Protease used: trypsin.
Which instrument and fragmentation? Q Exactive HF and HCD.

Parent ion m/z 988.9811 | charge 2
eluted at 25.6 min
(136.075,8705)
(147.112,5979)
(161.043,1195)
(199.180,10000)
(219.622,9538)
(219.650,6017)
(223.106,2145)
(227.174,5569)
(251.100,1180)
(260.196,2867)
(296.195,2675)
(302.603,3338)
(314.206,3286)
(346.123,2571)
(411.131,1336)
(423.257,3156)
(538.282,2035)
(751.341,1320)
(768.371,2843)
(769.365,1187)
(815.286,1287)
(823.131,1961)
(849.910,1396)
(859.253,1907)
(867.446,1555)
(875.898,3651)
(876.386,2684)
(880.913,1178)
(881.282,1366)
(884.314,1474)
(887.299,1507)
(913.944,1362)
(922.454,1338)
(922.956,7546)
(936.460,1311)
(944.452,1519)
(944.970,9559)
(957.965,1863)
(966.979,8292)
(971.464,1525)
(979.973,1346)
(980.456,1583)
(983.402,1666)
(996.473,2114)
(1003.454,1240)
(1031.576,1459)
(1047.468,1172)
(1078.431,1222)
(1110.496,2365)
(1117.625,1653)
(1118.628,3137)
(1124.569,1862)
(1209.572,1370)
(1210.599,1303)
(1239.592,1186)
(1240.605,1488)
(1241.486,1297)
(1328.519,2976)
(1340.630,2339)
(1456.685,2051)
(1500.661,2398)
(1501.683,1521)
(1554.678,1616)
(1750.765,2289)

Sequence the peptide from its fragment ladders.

Taking the precursor at m/z 988.9811 with its charge of 2+, we get a neutral mass of 1975.948 Da.

In the y series, reading runs from the C-terminus and begins at water plus a proton (19.018):
y1 147.112: +128.094 = K
y2 260.196: +113.084 = L/I
y3 423.257: +163.061 = Y
y4 538.282: +115.025 = D
y6 768.371: +230.089 = a gap consistent with E + T, or M + V
y7 867.446: +99.075 = V
y8 996.473: +129.027 = E
y9 1124.569: +128.096 = K
y10 1239.592: +115.023 = D
y11 1340.630: +101.038 = T
y12 1500.661: +160.031 = C(+57.02)
y14 1750.765: +250.104 = a gap consistent with S + Y
Interval from the last y ion to the full peptide (MH+): 226.19 = a gap (residues unknown)

Stepping through the b ions from the N-terminus, beginning from a proton (1.007):
b2 227.174: +226.167 = maybe L/I + L/I
b3 314.206: +87.032 = S
b ion 1110.496: +796.290 = a gap (residues unknown)
b ion 1209.572: +99.076 = V
b ion 1554.678: +345.106 = a gap (residues unknown)
Final b -> MH+ less water: 404.27 = a gap (residues unknown)

The complement of y 1500.661 lies 163.10 from b 314.206: Y

What the steps support is <gap 226.167>SYC(cam)TDKEV<gap 230.089>DYLK; they leave the rest open. Read L as L or I.

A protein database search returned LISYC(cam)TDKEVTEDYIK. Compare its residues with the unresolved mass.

226.167 = LI (calculated 226.168)
230.089 = TE (calculated 230.090)
Whole peptide: calculated 1975.945 Da, measured 1975.948.

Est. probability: 99%
Annotation:
147.112,y1
260.196,y2
423.257,y3
538.282,y4
768.371,y6
867.446,y7
996.473,y8
1124.569,y9
1239.592,y10
1340.630,y11
1500.661,y12
1750.765,y14
875.898,y14(2+)
227.174,b2
314.206,b3
1110.496,b9
1209.572,b10
1554.678,b13
751.341,y6-NH3
296.195,b3-H2O
199.180,a2
979.973,precursor-H2O(2+)
980.456,precursor-NH3(2+)
223.106,int(SY-CO)
251.100,int(SY)
346.123,int(TED)
411.131,int(SYC(cam))
136.075,immonium Y
1240.605,y10 13C